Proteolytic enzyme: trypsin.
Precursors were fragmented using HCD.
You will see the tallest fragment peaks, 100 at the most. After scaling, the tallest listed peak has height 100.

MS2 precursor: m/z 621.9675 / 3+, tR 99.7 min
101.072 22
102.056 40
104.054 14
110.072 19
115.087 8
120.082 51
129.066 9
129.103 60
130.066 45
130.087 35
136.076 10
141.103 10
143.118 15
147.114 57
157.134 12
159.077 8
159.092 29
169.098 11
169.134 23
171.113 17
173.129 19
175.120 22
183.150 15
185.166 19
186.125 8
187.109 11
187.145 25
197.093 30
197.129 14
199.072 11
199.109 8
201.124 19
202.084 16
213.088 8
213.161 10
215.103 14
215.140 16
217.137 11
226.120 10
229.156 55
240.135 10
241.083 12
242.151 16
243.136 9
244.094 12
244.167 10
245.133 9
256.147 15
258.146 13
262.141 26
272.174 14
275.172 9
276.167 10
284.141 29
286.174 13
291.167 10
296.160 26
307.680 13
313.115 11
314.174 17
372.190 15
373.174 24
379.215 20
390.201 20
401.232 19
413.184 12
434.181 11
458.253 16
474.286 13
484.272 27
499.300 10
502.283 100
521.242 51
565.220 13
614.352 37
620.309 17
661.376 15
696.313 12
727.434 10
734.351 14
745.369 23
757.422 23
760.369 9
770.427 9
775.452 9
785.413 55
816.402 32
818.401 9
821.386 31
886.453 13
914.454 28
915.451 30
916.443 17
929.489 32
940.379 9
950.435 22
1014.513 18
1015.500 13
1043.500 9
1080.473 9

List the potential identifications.
RLMTPWEESNVMQDK
Chance of being right: 0.99

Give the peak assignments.
ion	m/z
Q immonium	101.072
E immonium	102.056
M immonium	104.054
y(1)-18	129.103
y(1)-17	130.087
y(1)	147.114
W immonium	159.092
b(4)-17^2	243.136
y(2)	262.141
b(5)-18^2	291.167
y(3)-18	372.190
y(3)-17	373.174
y(3)	390.201
b(3)	401.232
internal PWE	413.184
a(4)	474.286
b(4)-18	484.272
b(4)	502.283
y(4)	521.242
y(5)	620.309
y(6)	734.351
a(6)	757.422
b(6)	785.413
y(7)	821.386
b(7)	914.454
b(7) isotope	915.451
y(8)	950.435
b(8)	1043.500

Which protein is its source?
Palmdelphin (PALMD, Q9NP74), residues 346 to 360.